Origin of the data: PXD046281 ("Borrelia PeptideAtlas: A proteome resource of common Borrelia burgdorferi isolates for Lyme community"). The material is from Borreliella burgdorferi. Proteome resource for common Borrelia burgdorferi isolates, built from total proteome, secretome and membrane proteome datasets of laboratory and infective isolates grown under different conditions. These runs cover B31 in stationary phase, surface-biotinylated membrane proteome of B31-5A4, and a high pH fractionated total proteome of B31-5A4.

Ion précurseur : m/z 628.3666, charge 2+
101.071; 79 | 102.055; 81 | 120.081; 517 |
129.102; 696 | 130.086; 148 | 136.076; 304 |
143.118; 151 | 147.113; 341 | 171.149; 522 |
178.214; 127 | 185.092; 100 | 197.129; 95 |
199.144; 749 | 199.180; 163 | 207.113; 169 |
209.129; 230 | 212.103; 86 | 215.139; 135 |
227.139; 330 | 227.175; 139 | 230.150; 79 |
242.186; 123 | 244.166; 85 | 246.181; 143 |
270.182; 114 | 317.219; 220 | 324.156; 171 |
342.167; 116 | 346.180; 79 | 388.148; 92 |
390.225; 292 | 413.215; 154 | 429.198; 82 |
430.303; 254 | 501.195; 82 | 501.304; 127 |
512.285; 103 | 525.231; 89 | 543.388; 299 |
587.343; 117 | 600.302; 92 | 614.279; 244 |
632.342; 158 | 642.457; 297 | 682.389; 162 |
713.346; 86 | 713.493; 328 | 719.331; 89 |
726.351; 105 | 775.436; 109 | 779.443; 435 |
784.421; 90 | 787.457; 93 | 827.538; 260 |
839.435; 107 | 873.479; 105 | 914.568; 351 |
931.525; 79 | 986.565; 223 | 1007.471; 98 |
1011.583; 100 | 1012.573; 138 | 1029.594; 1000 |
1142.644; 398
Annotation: -
Sequences that fit: no confident match
Precursor neutral mass: 1254.719 Da